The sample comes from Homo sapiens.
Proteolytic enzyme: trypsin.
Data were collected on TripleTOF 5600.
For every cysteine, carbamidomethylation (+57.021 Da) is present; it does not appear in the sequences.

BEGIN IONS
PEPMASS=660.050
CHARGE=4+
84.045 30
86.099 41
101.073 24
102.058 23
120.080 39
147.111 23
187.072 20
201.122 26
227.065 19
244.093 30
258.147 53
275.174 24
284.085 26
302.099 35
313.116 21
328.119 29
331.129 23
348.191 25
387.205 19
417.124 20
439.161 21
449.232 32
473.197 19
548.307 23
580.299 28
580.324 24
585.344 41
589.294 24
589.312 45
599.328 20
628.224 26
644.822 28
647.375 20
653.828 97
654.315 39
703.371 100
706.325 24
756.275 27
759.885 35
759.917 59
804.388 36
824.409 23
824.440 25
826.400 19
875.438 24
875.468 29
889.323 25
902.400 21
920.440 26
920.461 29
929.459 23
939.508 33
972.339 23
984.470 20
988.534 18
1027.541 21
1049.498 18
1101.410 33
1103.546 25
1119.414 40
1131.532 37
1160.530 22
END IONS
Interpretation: DGEDQTQDTELVETRPAGDGTFQK
Probability: 99%
Modified residues: none | Formula: C108H169N31O46 | Calculated monoisotopic mass: 2636.1838 Da | Share of listed intensity explained: 48% | Bonds covered: 12 of 23 | Observed mass: 2636.171 Da | Stretches of unproven order: D1-E3, Q5-D8, T14-R15, P16-D19, G20-F22
Fragment assignments:
  147.111 y1 +K
  275.174 y2 +Q
  580.299 y5 +GTF
  920.440 y9
  589.294 y11^2 +TR
  653.828 y12^2 +E
  703.371 y13^2 +V
  759.885 y14^2 +L
  824.409 y15^2 +E
  302.099 b3 +DGE
  417.124 b4 +D
  889.323 b8
  1119.414 b10 +TE
  258.147 y2-NH3
  644.822 y12-H2O^2
  284.085 b3-H2O
  628.224 b6-H2O
  756.275 b7-H2O
  972.339 b9-H2O
  1101.410 b10-H2O
  187.072 int GE
  244.093 int DQ
  473.197 int DQTQ
  84.045 immonium E-H2O
  86.099 immonium L/I
  120.080 immonium F